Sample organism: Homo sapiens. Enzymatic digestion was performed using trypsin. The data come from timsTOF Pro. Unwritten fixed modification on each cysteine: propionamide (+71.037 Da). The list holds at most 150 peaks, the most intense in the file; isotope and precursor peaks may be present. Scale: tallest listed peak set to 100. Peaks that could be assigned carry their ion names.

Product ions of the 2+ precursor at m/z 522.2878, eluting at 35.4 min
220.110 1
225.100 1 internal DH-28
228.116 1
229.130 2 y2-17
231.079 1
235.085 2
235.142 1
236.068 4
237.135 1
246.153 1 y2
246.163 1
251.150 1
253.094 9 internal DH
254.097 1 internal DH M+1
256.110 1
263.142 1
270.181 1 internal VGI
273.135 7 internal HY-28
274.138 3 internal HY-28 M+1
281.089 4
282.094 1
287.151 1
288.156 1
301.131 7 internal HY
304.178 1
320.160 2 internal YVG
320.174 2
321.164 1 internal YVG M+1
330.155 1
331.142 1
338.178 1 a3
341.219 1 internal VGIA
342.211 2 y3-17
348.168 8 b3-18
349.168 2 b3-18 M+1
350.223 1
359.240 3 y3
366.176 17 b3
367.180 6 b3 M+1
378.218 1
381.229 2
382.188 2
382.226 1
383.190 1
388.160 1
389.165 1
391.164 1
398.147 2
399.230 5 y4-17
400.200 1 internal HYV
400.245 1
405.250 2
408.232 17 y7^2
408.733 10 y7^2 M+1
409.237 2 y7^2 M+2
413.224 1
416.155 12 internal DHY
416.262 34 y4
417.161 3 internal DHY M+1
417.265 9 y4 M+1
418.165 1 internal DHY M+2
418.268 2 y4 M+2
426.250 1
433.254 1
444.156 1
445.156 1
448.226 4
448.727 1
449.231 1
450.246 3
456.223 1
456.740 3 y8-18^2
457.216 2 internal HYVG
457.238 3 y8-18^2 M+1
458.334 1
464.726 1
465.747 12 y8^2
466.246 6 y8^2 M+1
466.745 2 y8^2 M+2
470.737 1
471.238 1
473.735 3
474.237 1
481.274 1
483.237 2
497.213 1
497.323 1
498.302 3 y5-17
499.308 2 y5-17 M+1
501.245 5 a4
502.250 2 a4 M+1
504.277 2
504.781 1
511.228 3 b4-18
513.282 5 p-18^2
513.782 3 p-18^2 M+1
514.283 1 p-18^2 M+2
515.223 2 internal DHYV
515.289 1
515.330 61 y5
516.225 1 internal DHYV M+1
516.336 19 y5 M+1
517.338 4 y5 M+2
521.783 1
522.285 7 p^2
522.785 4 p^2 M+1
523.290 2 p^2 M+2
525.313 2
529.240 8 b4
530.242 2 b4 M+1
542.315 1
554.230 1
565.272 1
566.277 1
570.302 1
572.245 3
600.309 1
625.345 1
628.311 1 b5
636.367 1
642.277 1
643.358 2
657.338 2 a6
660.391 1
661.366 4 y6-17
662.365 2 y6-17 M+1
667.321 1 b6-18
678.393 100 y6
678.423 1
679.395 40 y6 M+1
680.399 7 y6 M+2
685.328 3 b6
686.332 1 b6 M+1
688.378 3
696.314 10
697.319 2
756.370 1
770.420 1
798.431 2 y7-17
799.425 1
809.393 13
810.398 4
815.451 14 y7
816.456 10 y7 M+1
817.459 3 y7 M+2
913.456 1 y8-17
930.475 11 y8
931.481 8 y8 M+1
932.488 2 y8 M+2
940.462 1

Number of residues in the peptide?
9 residues long.

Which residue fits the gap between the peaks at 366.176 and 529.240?
Gap: 163.064 | Match: tyrosine (Y) | Residue mass: 163.063

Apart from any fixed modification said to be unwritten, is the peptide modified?
No modification to report.

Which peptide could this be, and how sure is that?
IDHYVGIAR
ID confidence: 0.99

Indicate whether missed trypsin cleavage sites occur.
No site was missed.

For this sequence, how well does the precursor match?
The calculated value is m/z 522.2853, and the resulting error is +4.9 ppm.